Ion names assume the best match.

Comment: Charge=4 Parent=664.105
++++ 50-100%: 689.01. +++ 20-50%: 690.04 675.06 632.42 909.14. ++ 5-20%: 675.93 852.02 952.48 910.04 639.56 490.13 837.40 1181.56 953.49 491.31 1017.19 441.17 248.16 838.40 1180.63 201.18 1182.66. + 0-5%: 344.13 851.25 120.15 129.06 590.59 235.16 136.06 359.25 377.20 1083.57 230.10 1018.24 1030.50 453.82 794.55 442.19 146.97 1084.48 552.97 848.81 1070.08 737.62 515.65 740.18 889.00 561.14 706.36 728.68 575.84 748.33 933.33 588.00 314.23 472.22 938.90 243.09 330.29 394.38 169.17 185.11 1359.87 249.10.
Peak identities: {"120.15": "Imm-F", "129.06": "y1-H2O", "146.97": "y1", "201.18": "a2", "230.10": "y2-H2O", "248.16": "y2", "359.25": "y3-H2O", "377.20": "y3", "472.22": "y4-H2O", "490.13": "y4", "632.42": "b12++", "639.56": "y11++", "689.01": "b13++", "706.36": "b6-H2O", "837.40": "y7", "838.40": "y7 iso1", "909.14": "b17++", "952.48": "y8", "953.49": "y8 iso1", "1083.57": "y9", "1084.48": "y9 iso1", "1180.63": "y10"}
Candidates, best first:
1. DLPRIEGRPGATLPPMDFSILETK (99%)
Monoisotopic mass: 2652.3945 Da
Share of listed intensity explained: 51%
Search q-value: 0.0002
Organism: Xenopus laevis
Order taken from the database: D1-T12, F18-I20

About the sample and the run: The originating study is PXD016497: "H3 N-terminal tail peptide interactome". The sample was sourced from Xenopus laevis. The sample: material: egg extract; extract: biotinylated H3.3 N-terminal tail peptide pull-down, streptavidin beads. The peptides result from digestion with trypsin. Precursors were fragmented using HCD; instrument: Orbitrap Fusion. MS2 resolution: low (0.5 m/z tolerance).